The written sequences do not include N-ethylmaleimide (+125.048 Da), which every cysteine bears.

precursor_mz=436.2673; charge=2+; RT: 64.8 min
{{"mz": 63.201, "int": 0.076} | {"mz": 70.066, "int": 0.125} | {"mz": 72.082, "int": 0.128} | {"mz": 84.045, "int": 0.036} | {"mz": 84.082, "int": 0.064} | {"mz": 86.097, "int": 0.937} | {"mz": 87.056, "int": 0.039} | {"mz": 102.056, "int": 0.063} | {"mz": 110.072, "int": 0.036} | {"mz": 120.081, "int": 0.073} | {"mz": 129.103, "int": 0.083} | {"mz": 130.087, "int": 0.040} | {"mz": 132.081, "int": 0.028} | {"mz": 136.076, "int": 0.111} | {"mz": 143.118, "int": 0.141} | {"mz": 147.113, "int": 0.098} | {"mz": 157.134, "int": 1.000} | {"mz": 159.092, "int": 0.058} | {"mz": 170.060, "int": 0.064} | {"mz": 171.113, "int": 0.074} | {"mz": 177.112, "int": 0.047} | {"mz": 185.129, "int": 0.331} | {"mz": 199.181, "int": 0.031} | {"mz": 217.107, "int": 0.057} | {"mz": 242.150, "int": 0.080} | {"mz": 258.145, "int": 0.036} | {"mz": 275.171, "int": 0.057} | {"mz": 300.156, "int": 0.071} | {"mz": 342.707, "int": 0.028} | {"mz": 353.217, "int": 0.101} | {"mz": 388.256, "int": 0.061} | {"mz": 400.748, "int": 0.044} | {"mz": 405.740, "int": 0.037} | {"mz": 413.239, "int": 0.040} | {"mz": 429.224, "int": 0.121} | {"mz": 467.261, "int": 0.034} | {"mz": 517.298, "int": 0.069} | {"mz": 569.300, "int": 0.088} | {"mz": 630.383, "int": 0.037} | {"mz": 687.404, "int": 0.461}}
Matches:
1) ALGLELQK	99%
Mods: none; Theoretical neutral mass: 870.5175 Da; Mass error: +3.0 ppm; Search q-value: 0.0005; From protein: Vacuolar protein sorting 33B (Vps33B, Q9VBR1); Position in protein: 325-332; Residues the ladder does not order: none
Annotated peaks:
157.134	a2
86.097	Imm-L/I
687.404	y6
185.129	b2
143.118	internal LG-CO
147.113	y1
129.103	y1-H2O
242.150	b3
171.113	internal LG
300.156	internal GLE
517.298	y4
84.082	Imm-K-NH3
102.056	Imm-E
388.256	y3
275.171	y2
400.748	y7^2
130.087	y1-NH3
413.239	internal LGLE
630.383	y5
258.145	y2-NH3
84.045	Imm-E-H2O

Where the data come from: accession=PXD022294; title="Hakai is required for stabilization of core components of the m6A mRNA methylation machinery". Organism of origin: Drosophila melanogaster. Sample conditions: strain: S2R+; material: cells; silac mix: Hakai knockdown (heavy) vs lacZ control knockdown (light), forward. The peptides come from proteins digested with trypsin. Fragmentation: HCD; instrument: Q Exactive Plus.